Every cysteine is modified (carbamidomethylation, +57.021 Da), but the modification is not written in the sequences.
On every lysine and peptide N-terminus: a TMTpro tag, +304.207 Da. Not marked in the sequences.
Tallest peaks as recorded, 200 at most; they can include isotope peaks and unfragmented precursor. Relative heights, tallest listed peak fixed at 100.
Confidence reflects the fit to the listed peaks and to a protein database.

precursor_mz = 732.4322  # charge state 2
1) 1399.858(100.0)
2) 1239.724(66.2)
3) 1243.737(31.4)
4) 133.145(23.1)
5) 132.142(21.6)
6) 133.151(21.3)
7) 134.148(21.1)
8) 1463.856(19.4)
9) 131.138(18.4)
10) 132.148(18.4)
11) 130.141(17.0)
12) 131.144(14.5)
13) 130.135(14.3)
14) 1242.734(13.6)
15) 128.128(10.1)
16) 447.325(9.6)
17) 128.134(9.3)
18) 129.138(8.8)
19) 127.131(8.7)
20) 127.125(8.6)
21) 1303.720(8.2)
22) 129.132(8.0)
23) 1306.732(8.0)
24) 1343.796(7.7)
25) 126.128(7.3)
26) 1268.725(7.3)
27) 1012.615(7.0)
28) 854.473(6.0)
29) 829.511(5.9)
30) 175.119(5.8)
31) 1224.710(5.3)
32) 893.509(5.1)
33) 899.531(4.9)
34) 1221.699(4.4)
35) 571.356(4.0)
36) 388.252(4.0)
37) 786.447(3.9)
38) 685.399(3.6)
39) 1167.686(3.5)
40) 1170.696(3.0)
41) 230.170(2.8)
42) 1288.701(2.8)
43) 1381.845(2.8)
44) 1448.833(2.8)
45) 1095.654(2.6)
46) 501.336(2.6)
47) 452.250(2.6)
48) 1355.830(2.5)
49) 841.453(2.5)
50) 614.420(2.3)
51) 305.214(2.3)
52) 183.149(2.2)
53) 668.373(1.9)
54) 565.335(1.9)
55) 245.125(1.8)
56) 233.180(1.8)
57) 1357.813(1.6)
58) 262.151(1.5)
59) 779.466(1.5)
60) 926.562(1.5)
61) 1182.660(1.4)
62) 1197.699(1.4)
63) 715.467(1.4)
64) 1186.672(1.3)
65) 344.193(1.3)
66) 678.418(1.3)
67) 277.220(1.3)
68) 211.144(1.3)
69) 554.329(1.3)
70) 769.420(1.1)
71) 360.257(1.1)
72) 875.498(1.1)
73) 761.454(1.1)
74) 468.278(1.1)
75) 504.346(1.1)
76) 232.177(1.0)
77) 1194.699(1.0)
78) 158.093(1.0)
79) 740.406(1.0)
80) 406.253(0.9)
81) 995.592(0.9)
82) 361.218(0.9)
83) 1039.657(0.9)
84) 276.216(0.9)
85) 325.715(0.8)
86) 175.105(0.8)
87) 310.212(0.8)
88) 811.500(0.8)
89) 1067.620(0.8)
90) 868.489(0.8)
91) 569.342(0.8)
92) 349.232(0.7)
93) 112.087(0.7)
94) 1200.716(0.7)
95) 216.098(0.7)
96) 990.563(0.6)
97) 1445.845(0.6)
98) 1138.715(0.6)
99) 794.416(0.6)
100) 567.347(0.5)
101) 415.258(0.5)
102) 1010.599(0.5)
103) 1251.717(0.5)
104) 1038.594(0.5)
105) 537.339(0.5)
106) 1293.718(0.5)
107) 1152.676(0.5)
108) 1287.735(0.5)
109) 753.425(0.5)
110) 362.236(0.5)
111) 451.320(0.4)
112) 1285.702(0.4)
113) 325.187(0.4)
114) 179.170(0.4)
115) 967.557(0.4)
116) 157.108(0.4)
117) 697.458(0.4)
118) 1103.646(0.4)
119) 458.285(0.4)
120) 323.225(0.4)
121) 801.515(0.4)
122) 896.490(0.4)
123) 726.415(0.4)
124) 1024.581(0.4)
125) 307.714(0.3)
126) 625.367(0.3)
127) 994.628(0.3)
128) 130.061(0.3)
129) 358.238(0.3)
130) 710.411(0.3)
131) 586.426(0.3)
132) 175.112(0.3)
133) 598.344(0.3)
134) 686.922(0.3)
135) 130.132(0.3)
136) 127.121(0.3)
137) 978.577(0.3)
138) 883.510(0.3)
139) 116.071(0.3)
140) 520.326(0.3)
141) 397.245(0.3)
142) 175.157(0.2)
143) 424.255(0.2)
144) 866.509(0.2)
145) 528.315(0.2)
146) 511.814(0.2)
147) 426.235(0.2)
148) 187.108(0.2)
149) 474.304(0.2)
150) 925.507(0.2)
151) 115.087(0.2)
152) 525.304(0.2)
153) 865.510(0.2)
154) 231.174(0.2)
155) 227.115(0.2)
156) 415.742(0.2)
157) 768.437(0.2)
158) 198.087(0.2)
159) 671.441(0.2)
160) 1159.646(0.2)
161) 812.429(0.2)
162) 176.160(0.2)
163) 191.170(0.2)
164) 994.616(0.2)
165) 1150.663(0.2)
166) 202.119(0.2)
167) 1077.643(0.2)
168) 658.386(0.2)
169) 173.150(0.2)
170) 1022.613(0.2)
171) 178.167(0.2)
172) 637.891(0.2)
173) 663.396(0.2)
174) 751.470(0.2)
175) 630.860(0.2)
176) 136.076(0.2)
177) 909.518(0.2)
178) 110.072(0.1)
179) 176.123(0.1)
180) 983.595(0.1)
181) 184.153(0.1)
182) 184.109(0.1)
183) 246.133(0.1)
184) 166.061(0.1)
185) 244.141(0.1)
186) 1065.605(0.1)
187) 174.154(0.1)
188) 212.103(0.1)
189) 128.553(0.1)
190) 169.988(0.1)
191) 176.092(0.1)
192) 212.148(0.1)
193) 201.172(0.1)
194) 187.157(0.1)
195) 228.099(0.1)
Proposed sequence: M[+15.9949]IITNPIVSR (probable, 90%)
Calculated mass: 1462.8502 Da; Precursor mass error: -0.3 ppm; Source protein: LIM and cysteine-rich domains protein 1 (LMCD1, A0A9F2W8G5); Residues: 94-103; Species: Python bivittatus; Precursor neutral mass: 1462.850 Da
Marked peaks: y1+ at 175.119, y2+ at 262.151, y3+ at 361.218, y4+ at 474.304, y5+ at 571.356, y6+ at 685.399, y7+ at 786.447, y8+ at 899.531, y9+ at 1012.615, b1+ at 452.250, b2+ at 565.335, b3+ at 678.418, b4+ at 779.466, b5+ at 893.509, b6+ at 990.563, b7+ at 1103.646, y1-H2O+ at 157.108, y1-NH3+ at 158.093, y2-H2O+ at 244.141, y2-NH3+ at 245.125, y3-NH3+ at 344.193, y5-NH3+ at 554.329, y6-NH3+ at 668.373, y7-H2O+ at 768.437, y7-NH3+ at 769.420, y9-NH3+ at 995.592, b2-CH4SO+ at 501.336, b3-CH4SO+ at 614.420, b4-CH4SO+ at 715.467, b4-H2O+ at 761.454, b5-CH4SO+ at 829.511, b5-H2O+ at 875.498, b6-CH4SO+ at 926.562, b7-CH4SO+ at 1039.657, b8-CH4SO+ at 1138.715, a1+ at 424.255, a2+ at 537.339, a4+ at 751.470, a5+ at 865.510, prec+ at 1463.856, immonium R-NH3 at 112.087, whole tag at 305.214, reporter at 126.128, reporter at 127.121, reporter at 127.125, reporter at 127.131, reporter at 128.128, reporter at 128.134, reporter at 129.132, reporter at 129.138, reporter at 130.132, reporter at 130.135, reporter at 130.141, reporter at 131.138, reporter at 131.144, reporter at 132.142, reporter at 132.148, reporter at 133.145, reporter at 133.151, reporter at 134.148, y1+ iso1 at 176.123

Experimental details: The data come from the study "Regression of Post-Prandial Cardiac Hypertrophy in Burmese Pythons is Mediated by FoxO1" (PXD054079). Material from Python bivittatus was analysed. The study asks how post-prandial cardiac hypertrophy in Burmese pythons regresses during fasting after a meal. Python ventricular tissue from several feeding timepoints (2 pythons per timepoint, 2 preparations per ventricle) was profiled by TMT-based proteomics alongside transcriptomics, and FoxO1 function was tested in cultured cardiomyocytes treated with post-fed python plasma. Sample details: material: heart ventricle tissue; mixed: pooled feeding timepoints (TMT multiplex). Proteolysis: trypsin. Instrument = Q Exactive HF-X. Note that fragments of known charge are reported as if singly charged.